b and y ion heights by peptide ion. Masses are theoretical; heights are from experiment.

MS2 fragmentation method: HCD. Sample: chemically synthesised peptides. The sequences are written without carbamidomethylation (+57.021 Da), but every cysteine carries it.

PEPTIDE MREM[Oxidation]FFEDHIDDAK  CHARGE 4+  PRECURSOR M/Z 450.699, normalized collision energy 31
(147.113) 57 y1
(209.099) 4 b3 2+
(218.150) 100 y2
(282.617) 10 b4 2+
(288.149) 8 b2
(333.177) 11 y3
(349.677) 10 y6 2+
(407.190) 10 y7 2+
(417.191) 35 b3
(471.712) 16 y8 2+
(545.246) 29 y9 2+
(561.288) 25 y5
(564.227) 41 b4
(618.780) 8 y10 2+
(698.347) 5 y6
(711.295) 20 b5
(813.374) 10 y7
(942.416) 11 y8

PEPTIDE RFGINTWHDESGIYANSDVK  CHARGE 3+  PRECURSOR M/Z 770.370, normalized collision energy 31
(147.113) 49 y1
(246.181) 58 y2
(345.190) 4 b6 2+
(361.208) 8 y3
(448.240) 15 y4
(474.282) 5 b4
(506.759) 30 b8 2+
(562.283) 17 y5
(564.273) 100 b9 2+
(588.325) 13 b5
(628.794) 59 b10 2+
(633.320) 24 y6
(672.310) 32 b11 2+
(689.373) 44 b6
(700.821) 73 b12 2+
(717.828) 36 y13 2+
(757.363) 65 b13 2+
(796.384) 57 y7
(838.894) 36 b14 2+
(874.413) 24 b15 2+
(875.452) 94 b7
(909.468) 12 y8
(931.434) 15 b16 2+
(966.489) 34 y9
(974.950) 8 b17 2+
(974.955) 8 y17 2+
(1012.511) 13 b8
(1032.464) 44 b18 2+
(1053.521) 32 y10
(1182.564) 23 y11
(1297.591) 39 y12
(1434.650) 12 y13

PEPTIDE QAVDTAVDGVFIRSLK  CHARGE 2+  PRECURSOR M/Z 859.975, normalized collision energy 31
(147.113) 16 y1
(200.103) 50 b2
(299.171) 42 b3
(347.229) 4 y3
(414.198) 15 b4
(503.330) 21 y4
(515.246) 6 b5
(586.283) 16 b6
(616.414) 7 y5
(653.380) 27 y12 2+
(685.352) 6 b7
(710.893) 8 y13 2+
(760.428) 28 y14 2+
(763.482) 39 y6
(786.923) 13 b15 2+
(795.946) 13 y15 2+
(800.378) 17 b8
(862.551) 8 y7
(919.572) 100 y8
(1034.599) 78 y9
(1133.668) 61 y10
(1204.705) 35 y11
(1305.753) 28 y12
(1420.779) 40 y13
(1519.848) 15 y14

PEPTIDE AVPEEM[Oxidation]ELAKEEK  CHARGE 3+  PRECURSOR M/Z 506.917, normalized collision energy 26
(147.113) 2 y1
(171.113) 11 b2
(276.155) 4 y2
(359.211) 1 y6 2+
(405.198) 1 y3
(497.250) 1 y8 2+
(533.293) 1 y4
(561.771) 4 y9 2+
(604.330) 2 y5
(626.292) 5 y10 2+
(674.819) 100 y11 2+
(717.414) 1 y6
(846.457) 1 y7
(1122.535) 1 y9

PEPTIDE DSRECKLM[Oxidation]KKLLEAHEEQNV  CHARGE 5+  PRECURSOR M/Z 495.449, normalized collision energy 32
(118.086) 100 y1
(203.066) 5 b2
(232.129) 5 y2
(388.671) 7 b6 2+
(431.553) 13 b10 3+
(445.213) 12 b7 2+
(469.248) 19 b11 3+
(488.210) 17 b4
(506.943) 16 b12 3+
(549.957) 6 b13 3+
(566.635) 87 y14 3+
(573.636) 16 b14 3+
(582.779) 8 b9 2+
(619.322) 47 b15 3+
(646.826) 8 b10 2+
(662.336) 41 b16 3+
(662.676) 43 y16 3+
(703.368) 12 b11 2+
(705.350) 62 b17 3+
(705.691) 68 y17 3+
(748.037) 20 b18 3+
(849.448) 14 y14 2+

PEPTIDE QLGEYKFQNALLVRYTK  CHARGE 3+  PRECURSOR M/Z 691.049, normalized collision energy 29
(147.113) 15 y1
(242.150) 25 b2
(248.160) 6 y2
(299.171) 5 b3
(333.700) 2 y5 2+
(390.242) 10 y6 2+
(428.214) 3 b4
(433.724) 2 b7 2+
(446.784) 13 y7 2+
(482.303) 5 y8 2+
(539.324) 7 y9 2+
(567.325) 20 y4
(590.293) 10 b10 2+
(591.277) 3 b5
(603.354) 7 y10 2+
(646.835) 1 b11 2+
(666.393) 48 y5
(676.888) 20 y11 2+
(740.935) 20 y12 2+
(779.477) 74 y6
(822.467) 35 y13 2+
(866.441) 3 b7
(886.988) 7 y14 2+
(892.561) 44 y7
(915.499) 100 y15 2+
(963.018) 3 b16 2+
(963.599) 13 y8
(972.041) 13 y16 2+
(994.499) 1 b8
(1077.641) 15 y9
(1205.700) 6 y10
(1352.769) 7 y11

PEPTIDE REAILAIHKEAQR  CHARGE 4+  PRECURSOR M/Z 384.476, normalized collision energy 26
(175.119) 3 y1
(179.098) 1 b3 2+
(235.640) 1 b4 2+
(256.809) 2 y6 3+
(286.151) 8 b2
(292.182) 1 b5 2+
(294.503) 2 y7 3+
(303.178) 1 y2
(316.180) 3 y5 2+
(318.182) 4 y8 3+
(327.700) 1 b6 2+
(355.877) 12 y9 3+
(357.188) 69 b3
(374.215) 8 y3
(384.709) 75 y6 2+
(441.251) 32 y7 2+
(470.272) 78 b4
(476.770) 100 y8 2+
(503.257) 15 y4
(533.312) 81 y9 2+
(583.356) 11 b5
(589.854) 2 y10 2+
(631.352) 25 y5
(654.393) 5 b6
(767.477) 1 b7
(768.411) 9 y6
(881.495) 1 y7

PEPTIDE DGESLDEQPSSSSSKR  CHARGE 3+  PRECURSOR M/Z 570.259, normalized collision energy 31
(173.056) 23 b2
(175.119) 15 y1
(302.098) 21 b3
(389.130) 7 b4
(418.217) 60 y8 2+
(546.768) 9 y10 2+
(604.281) 52 y11 2+
(651.342) 19 y6
(660.823) 26 y12 2+
(704.339) 61 y13 2+
(738.374) 15 y7
(768.860) 10 y14 2+
(835.427) 100 y8

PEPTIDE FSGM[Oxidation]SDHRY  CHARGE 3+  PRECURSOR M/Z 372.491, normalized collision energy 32
(182.081) 9 y1
(238.124) 7 y3 2+
(295.638) 5 y4 2+
(338.182) 16 y2
(339.154) 13 y5 2+
(412.671) 7 y6 2+
(441.182) 8 y7 2+
(475.241) 100 y3
(484.698) 8 y8 2+
(590.268) 12 y4
(677.300) 53 y5

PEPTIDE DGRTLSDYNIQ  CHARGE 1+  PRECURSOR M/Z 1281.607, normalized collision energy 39
(147.076) 13 y1
(173.056) 11 b2
(260.160) 9 y2
(329.157) 40 b3
(430.204) 15 b4
(543.289) 6 b5
(630.321) 48 b6
(745.348) 100 b7
(908.411) 4 b8
(1022.454) 15 b9
(1109.559) 4 y9
(1135.538) 5 b10
(1166.580) 27 y10

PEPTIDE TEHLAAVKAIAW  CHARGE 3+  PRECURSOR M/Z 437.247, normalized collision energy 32
(205.097) 97 y1
(231.098) 8 b2
(276.134) 22 y2
(368.156) 88 b3
(425.743) 4 b8 2+
(461.261) 38 b9 2+
(481.241) 45 b4
(517.803) 5 b10 2+
(552.278) 55 b5
(588.350) 13 y5
(623.315) 100 b6
(722.383) 82 b7
(850.478) 7 b8
(921.515) 20 b9

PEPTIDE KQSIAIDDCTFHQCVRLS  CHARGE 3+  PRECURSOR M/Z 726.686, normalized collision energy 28
(106.050) 3 y1
(110.071) 18 H immonium
(257.161) 14 b2
(344.193) 7 b3
(375.235) 10 y3
(450.229) 17 y7 2+
(457.277) 6 b4
(474.303) 6 y4
(523.764) 4 y8 2+
(528.314) 6 b5
(574.287) 6 y9 2+
(634.334) 24 y5
(641.398) 4 b6
(654.303) 32 y10 2+
(708.832) 9 b12 2+
(711.816) 20 y11 2+
(756.425) 8 b7
(762.393) 40 y6
(769.330) 34 y12 2+
(772.862) 5 b13 2+
(825.872) 29 y13 2+
(852.877) 7 b14 2+
(861.390) 64 y14 2+
(871.452) 6 b8
(899.452) 33 y7
(917.932) 24 y15 2+
(961.448) 100 y16 2+
(1025.478) 27 y17 2+
(1046.520) 11 y8
(1147.568) 5 y9